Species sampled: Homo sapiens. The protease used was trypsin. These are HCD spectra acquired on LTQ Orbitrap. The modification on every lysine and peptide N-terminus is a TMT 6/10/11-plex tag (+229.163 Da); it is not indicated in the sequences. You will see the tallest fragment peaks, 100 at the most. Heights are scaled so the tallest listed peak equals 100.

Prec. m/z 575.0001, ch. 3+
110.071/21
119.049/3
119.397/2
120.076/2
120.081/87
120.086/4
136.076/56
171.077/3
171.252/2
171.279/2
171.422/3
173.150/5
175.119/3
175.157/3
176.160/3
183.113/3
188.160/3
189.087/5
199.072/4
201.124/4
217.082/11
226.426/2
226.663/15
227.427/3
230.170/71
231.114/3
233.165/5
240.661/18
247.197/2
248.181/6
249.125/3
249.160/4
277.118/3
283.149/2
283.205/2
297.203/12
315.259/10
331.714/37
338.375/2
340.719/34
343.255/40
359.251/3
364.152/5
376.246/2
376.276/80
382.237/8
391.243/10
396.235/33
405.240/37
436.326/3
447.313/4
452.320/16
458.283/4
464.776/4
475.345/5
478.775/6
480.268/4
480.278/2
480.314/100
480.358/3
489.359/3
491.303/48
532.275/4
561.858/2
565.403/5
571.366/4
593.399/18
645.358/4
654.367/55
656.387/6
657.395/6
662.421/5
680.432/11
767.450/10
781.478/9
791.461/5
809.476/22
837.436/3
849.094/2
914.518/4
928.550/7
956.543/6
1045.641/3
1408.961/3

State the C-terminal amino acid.
K = lysine.

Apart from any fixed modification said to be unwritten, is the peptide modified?
Negative.

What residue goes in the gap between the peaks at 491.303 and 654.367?
For a gap of 163.064, the match is tyrosine (Y), with residue mass 163.063.

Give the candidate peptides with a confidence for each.
LHISEFLYDK, probability 0.99

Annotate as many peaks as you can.
376.276 y1; 491.303 y2; 654.367 y3; 767.450 y4; 914.518 y5; 343.255 b1; 480.314 b2; 240.661 b2^2; 593.399 b3; 297.203 b3^2; 680.432 b4; 340.719 b4^2; 809.476 b5; 405.240 b5^2; 956.543 b6; 478.775 b6^2; 359.251 y1-17; 662.421 b4-18; 331.714 b4-18^2; 791.461 b5-18; 396.235 b5-18^2; 315.259 a1; 452.320 a2; 565.403 a3; 781.478 a5; 928.550 a6; 183.113 internal-IS-18; 189.087 internal-SE-28; 199.072 internal-SE-18; 201.124 internal-IS; 217.082 internal-SE; 249.125 internal-EF-28; 277.118 internal-EF; 364.152 internal-SEF; 110.071 H immonium; 120.081 F immonium; 136.076 Y immonium; 230.170 intact tag

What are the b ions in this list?
b1, b2, b3, b4, b5 and b6.